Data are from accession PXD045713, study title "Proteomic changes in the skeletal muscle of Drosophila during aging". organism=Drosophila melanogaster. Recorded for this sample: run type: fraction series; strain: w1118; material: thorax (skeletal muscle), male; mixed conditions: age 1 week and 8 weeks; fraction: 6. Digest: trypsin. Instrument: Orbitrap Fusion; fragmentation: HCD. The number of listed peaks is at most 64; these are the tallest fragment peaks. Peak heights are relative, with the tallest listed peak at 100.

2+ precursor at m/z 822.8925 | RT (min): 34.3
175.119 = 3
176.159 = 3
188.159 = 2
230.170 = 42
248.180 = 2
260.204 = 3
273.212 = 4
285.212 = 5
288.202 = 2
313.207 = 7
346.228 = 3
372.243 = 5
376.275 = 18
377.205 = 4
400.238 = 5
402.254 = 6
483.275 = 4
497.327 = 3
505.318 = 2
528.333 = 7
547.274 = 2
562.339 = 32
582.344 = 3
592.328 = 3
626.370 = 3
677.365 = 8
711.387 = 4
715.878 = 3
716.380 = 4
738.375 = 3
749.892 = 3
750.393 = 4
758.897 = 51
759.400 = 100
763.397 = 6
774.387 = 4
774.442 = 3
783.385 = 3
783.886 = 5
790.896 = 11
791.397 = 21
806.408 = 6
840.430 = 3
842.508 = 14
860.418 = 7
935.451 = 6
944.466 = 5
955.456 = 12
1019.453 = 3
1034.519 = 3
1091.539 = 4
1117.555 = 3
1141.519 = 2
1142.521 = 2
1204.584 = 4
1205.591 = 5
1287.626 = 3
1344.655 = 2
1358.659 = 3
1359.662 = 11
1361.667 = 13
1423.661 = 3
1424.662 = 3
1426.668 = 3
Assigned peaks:
376.28 y1
505.32 y2
562.34 y3
677.37 y4
806.41 y5
935.45 y6
1034.52 y7
377.21 b1
1117.56 y8-CH4SO
1204.58 y9-CH4SO
400.24 b2-CH4SO
547.27 b3-CH4SO
1019.45 b7-CH4SO
790.90 prec-CH4SO²⁺
230.17 tag ion
791.40 prec-CH4SO²⁺ M+1
1205.59 y9-CH4SO M+1
Sequences that fit: {"[TMT6plex]-M[Oxidation]SM[Oxidation]VEEDGEK[TMT6plex]": "good, 90%"}
Mods: a TMT 6/10/11-plex tag on the N-terminus, oxidation on M1, oxidation on M3 and a TMT 6/10/11-plex tag on K10; Chemical formula: C61[13C]8H115N13[15N]2O26S2; Theoretical neutral mass: 1643.7788 Da; Precursor error: -5.1 ppm; Explained intensity: 33%; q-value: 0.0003; Species: Drosophila melanogaster; Observed mass: 1643.770 Da; Residues whose order the peaks leave open: S2-M3